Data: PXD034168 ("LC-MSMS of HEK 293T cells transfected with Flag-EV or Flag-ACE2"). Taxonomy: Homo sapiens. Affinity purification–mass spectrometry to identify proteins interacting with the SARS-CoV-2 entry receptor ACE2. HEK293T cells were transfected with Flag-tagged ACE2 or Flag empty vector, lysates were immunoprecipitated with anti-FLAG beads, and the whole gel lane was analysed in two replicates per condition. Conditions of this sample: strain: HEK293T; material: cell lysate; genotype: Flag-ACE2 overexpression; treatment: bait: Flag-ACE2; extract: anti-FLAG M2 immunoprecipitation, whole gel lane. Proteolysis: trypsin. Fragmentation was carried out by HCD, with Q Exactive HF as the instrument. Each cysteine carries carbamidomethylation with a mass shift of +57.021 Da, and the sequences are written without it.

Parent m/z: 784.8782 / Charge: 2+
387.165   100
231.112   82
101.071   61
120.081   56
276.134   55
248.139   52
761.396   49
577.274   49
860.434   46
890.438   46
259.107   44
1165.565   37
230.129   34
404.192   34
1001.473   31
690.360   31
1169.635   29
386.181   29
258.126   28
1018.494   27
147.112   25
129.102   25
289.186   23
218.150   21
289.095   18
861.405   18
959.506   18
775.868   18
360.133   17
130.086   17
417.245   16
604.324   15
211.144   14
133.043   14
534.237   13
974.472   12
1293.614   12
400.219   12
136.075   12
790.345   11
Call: QFQFQEALCQAAK
Posterior probability: 99%
Modifications: only the fixed ones; Elemental formula: C69H105N19O21S; Explained intensity: 79%; Cleavages seen: 11 of 12; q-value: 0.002; From protein: Angiotensin-converting enzyme 2 (ACE2, Q9BYF1); Position in protein: 522-534; Protein's organism: Homo sapiens; Observed mass: 1567.742 Da
Labelled peaks: y1 147.112 | y2 218.150 | y3 289.186 | y4 417.245 | y5 577.274 | y6 690.360 | y7 761.396 | y8 890.438 | y9 1018.494 | y10 1165.565 | y11 1293.614 | b2 276.134 | b3 404.192 | y1-H2O 129.102 | y1-NH3 130.086 | y4-NH3 400.219 | y9-NH3 1001.473 | b2-H2O 258.126 | b2-NH3 259.107 | b3-H2O 386.181 | b3-NH3 387.165 | b4-NH3 534.237 | b6-H2O 790.345 | b8-H2O 974.472 | a1 101.071 | a2 248.139 | parent-H2O 2+ 775.868 | internal CQ 289.095 | internal CQA 360.133 | immonium F 120.081 | immonium C(cam) 133.043